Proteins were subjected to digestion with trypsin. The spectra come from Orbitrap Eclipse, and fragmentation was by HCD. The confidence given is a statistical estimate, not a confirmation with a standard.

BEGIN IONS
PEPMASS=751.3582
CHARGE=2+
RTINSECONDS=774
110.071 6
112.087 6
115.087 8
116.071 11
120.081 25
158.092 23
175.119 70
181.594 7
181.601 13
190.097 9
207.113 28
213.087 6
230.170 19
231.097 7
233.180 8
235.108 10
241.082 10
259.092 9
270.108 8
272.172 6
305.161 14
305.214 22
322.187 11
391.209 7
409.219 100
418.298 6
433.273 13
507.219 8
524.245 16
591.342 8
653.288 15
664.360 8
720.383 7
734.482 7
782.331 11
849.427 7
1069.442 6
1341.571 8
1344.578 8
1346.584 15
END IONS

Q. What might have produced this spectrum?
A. [TMTpro]-QGTEEEDSFR
P(correct): 99%

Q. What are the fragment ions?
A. 112.087 imm R-NH3 | 120.081 imm F | 158.092 y1-NH3 | 175.119 y1 | 207.113 int. SF-CO | 213.087 int. TE-H2O | 231.097 int. TE | 235.108 int. SF | 241.082 int. EE-H2O | 259.092 int. EE | 305.161 y2-NH3 | 305.214 whole tag | 322.187 y2 | 391.209 y3-H2O | 409.219 y3 | 433.273 b1 | 507.219 y4-NH3 | 524.245 y4 | 591.342 b3 | 653.288 y5 | 720.383 b4 | 782.331 y6 | 849.427 b5 | 1069.442 y9